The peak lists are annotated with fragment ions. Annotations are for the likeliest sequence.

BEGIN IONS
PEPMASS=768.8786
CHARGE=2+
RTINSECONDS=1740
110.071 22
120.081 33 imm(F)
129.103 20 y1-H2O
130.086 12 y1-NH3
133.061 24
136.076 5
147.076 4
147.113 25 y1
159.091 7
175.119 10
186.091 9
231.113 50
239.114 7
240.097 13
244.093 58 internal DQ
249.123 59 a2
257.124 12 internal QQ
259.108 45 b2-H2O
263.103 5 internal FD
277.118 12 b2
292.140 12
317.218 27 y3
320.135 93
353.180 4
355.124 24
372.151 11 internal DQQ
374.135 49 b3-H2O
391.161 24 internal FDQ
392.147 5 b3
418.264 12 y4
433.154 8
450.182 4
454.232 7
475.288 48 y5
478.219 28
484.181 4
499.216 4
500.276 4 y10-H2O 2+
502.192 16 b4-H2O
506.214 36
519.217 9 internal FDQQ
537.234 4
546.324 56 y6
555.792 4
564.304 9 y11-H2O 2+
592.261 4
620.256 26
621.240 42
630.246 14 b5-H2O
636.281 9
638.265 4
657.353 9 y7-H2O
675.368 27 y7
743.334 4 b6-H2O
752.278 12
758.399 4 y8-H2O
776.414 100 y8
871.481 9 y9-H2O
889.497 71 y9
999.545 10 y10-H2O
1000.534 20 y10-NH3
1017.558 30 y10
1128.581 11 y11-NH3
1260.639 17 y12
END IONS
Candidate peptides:
#1 EFDQQLTEAGTGLK: secure, 99%
Theoretical neutral mass: 1535.7468 Da | Matched intensity: 65% | Backbone bonds with an ion: 11 of 13 | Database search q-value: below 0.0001 | Observed mass: 1535.743 Da

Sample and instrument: The sample was obtained from Salmonella enterica subsp. enterica serovar Cerro. The sample: strain: Cerro 87; material: cell lysate pull-down; medium: LB; treatment: PT-modified DNA probe B12 pull-down. Proteolysis was carried out with trypsin. Spectra from Q Exactive.